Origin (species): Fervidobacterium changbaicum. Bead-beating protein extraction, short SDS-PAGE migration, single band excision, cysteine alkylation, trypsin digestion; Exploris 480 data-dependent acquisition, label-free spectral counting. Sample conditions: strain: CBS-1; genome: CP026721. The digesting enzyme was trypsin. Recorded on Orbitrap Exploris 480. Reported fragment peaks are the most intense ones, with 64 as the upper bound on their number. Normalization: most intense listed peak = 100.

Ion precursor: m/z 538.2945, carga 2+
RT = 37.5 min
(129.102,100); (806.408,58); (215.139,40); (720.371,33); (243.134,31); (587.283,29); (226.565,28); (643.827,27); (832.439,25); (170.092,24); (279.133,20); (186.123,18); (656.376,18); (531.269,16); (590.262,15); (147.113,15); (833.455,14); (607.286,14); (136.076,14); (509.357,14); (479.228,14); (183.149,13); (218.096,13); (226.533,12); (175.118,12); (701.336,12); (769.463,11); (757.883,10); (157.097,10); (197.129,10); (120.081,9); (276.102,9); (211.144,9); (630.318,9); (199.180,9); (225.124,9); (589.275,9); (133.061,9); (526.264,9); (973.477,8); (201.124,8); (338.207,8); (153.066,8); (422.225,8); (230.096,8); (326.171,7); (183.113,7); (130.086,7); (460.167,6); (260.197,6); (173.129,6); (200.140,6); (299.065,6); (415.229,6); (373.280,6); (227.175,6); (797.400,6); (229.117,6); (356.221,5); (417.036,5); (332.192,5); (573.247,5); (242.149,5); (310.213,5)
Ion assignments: y1 at 147.11 | y3 at 332.19 | y4 at 479.23 | y5 at 607.29 | y6 at 720.37 | y7 at 833.46 | b2 at 243.13 | b3 at 356.22 | y1-H2O at 129.10 | y1-NH3 at 130.09 | y2-H2O at 186.12 | y4-CH4SO at 415.23 | y5-NH3 at 590.26 | y6-CH4SO at 656.38 | b2-H2O at 225.12 | b3-H2O at 338.21 | a2 at 215.14
First choice: ELILQM(ox)QGK
Estimated probability: 99%
Formula: C46H82N12O15S; Precursor mass error: +0.1 ppm; Share of listed intensity explained: 39%; Taxon: Fervidobacterium changbaicum; Observed mass: 1074.574 Da; Residues the ladder does not order: E1-L2, Q7-G8